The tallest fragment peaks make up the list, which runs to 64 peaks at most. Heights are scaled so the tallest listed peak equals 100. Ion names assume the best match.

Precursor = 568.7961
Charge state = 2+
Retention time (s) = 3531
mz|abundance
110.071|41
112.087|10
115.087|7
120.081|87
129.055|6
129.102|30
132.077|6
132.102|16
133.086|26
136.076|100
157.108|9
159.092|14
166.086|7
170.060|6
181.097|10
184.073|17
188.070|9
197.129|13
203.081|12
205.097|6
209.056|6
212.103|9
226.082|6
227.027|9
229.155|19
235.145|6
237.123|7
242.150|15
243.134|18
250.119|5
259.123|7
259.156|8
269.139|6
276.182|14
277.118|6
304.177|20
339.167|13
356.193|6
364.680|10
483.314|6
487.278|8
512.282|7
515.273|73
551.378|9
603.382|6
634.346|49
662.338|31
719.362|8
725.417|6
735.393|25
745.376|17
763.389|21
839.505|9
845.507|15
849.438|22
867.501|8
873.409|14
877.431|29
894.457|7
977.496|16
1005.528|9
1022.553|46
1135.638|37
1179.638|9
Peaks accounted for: y1 +L at 132.102 | b2 +RF at 304.177 | b4 +PN at 515.273 | b5 +F at 662.338 | b6 +T at 763.389 | b7 +N at 877.431 | y2-18 at 242.150 | y2-17 at 243.134 | y3-18 at 356.193 | b6-18 at 745.376 | a2 at 276.182 | a4 at 487.278 | a5 at 634.346 | a6 at 735.393 | a7 at 849.438 | Imm-R-17 at 112.087 | Imm-F at 120.081
Sequence: RFPNFTNQL
ID confidence: high, 99%
Modifications: none; Theoretical neutral mass: 1135.5774 Da; Error: +0.2 ppm; Bond coverage: 6 of 8; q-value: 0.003; Order not fixed by the main ion series: R1-F2, P3-N4

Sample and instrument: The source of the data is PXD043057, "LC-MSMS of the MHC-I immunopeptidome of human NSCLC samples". Species sampled: Homo sapiens. The workflow contained no protease digestion step. Mass spectrometer: orbitrap.